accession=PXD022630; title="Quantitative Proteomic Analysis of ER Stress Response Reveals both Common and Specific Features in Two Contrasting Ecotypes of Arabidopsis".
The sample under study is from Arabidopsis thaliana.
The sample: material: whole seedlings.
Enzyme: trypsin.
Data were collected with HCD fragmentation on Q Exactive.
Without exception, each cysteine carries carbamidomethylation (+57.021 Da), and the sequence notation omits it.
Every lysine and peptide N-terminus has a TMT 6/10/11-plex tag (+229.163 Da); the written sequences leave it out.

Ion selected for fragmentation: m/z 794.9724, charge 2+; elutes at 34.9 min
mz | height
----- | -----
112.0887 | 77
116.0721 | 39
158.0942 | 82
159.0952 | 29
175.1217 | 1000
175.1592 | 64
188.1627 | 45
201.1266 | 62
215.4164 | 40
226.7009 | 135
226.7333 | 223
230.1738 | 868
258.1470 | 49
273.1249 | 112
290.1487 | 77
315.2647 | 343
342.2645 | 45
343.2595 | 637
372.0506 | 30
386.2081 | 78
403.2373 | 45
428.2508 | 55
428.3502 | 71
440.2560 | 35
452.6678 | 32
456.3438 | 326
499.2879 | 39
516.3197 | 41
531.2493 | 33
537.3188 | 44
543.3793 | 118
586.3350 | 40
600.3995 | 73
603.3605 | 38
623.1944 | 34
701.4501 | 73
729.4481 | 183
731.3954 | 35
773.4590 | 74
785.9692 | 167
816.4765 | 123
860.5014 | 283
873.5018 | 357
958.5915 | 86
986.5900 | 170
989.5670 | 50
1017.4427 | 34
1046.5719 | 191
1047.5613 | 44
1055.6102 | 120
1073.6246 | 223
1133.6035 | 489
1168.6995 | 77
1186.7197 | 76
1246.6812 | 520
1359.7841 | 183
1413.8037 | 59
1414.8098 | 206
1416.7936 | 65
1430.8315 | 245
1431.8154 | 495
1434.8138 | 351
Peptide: LLSGESGISLIDR (almost certain, 99%)
Modified residues: only the fixed ones
Monoisotopic mass: 1587.9035 Da
Error: +16.8 ppm
Intensity explained: 76%
Backbone bonds with an ion: 12 of 12
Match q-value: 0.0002
Order taken from the database: none
Peaks accounted for:
y1: 175.1217
intact tag: 230.1738
b1: 343.2595
y12: 1246.6812
y11: 1133.6035
b7: 873.5018
a1: 315.2647
b2: 456.3438
y8: 860.5014
b9: 1073.6246
b12: 1414.8098
y10: 1046.5719
b5: 729.4481
b8: 986.5900
precursor-H2O^2: 785.9692
b6: 816.4765
b9-H2O: 1055.6102
b3: 543.3793
y2-NH3: 273.1249
a8: 958.5915
y1-NH3: 158.0942
y3-NH3: 386.2081
b10-H2O: 1168.6995
R-NH3 immonium: 112.0887
y2: 290.1487
b10: 1186.7197
y7: 773.4590
a5: 701.4501
b4: 600.3995
a2: 428.3502
internal-LS: 201.1266
internal-LSG: 258.1470
y3: 403.2373
y10 iso1: 1047.5613
y4: 516.3197
y5-NH3: 586.3350
y4-NH3: 499.2879
y5: 603.3605